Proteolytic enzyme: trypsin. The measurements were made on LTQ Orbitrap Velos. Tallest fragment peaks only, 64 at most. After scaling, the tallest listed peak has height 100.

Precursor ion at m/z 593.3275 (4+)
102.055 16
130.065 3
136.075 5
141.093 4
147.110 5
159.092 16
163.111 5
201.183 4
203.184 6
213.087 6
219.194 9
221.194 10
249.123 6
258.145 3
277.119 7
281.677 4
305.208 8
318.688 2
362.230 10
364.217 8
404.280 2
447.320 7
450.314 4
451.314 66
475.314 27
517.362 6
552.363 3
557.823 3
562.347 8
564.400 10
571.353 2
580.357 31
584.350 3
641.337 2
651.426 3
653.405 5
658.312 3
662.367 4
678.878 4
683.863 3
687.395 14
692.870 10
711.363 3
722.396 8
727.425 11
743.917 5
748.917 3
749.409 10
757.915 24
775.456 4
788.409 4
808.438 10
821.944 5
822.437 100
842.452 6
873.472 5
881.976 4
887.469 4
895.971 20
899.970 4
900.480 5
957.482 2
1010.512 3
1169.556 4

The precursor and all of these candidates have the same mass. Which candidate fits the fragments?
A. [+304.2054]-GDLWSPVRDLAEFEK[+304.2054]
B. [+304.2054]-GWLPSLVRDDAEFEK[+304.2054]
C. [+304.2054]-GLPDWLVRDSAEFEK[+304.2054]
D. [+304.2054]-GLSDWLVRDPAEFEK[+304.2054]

The answer is [+304.2054]-GLPDWLVRDSAEFEK[+304.2054], option C. The counts of b and y ions that match are 9 for A, 9 for B, 17 for C and 11 for D.

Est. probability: 99%
Fragment annotation: E immonium at 102.06, W immonium at 159.09, PD internal at 213.09, EF-CO internal at 249.12, EF internal at 277.12, y2-H2O²⁺ at 281.68, b1 at 362.23, y3²⁺ at 364.22, a2 at 447.32, y1 at 451.31, b2 at 475.31, y2-H2O at 562.35, y2 at 580.36, b9²⁺ at 678.88, y9-H2O²⁺ at 683.86, b4 at 687.40, y9²⁺ at 692.87, b10²⁺ at 722.40, y3 at 727.43, b11-H2O²⁺ at 748.92, y10²⁺ at 749.41, b11²⁺ at 757.92, b12²⁺ at 822.44, y11²⁺ at 842.45, b5 at 873.47, b13-NH3²⁺ at 887.47, b13²⁺ at 895.97, y12²⁺ at 899.97